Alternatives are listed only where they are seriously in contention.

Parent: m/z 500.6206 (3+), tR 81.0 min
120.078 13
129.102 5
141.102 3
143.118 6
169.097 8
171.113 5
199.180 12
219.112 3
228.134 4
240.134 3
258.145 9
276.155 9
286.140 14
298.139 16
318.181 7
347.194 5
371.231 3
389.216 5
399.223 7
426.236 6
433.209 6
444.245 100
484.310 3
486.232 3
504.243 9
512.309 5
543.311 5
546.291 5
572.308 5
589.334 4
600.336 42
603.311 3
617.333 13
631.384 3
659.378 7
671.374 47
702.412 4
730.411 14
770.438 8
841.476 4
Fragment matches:
| m/z | ion |
|---|---|
| 276.16 | y2 |
| 347.19 | y3 |
| 444.25 | y4 |
| 543.31 | y5 |
| 600.34 | y6 |
| 671.37 | y7 |
| 770.44 | y8 |
| 841.48 | y9 |
| 399.22 | b4 |
| 512.31 | b5 |
| 659.38 | b6 |
| 730.41 | b7 |
| 129.10 | y1-H2O |
| 258.15 | y2-H2O |
| 426.24 | y4-H2O |
| 199.18 | a2 |
| 371.23 | a4 |
| 484.31 | a5 |
| 631.38 | a6 |
| 141.10 | int(PA-CO) |
| 143.12 | int(GL-CO) |
| 169.10 | int(PA) |
| 171.11 | int(GL) |
| 219.11 | int(FA) |
| 228.13 | int(VAG) |
| 286.14 | int(LDG) |
| 298.14 | int(PAE) |
| 318.18 | int(GLF) |
| 389.22 | int(GLFA) |
| 433.21 | int(DGLF) |
| 120.08 | Imm-F |
Top hit: ILDGLFAVAGVPAEK (confidence 0.99)
PTMs: none
Formula: C70H114N16O20
Calculated mass: 1498.8395 Da
Source protein: Histidine--tRNA ligase, mitochondrial (SMACR_05873, A0A8S8ZJA7)
Location: 238-252
Neutral mass: 1498.840 Da
Stretches of unproven order: I1-G4, E14-K15

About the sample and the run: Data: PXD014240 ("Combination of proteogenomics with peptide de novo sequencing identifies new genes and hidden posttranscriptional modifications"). The sample was prepared from Sordaria macrospora. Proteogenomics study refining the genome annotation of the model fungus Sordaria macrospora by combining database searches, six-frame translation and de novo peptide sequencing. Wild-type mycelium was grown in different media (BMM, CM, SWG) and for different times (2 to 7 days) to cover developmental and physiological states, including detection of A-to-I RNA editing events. Experimental condition: strain: R19027 (wild type); genotype: wild type; genome: PRJNA391581; material: mycelium; time: 7 days; medium: BMM liquid medium; method: trypsin digestion, pH 8. The proteins underwent trypsin digestion.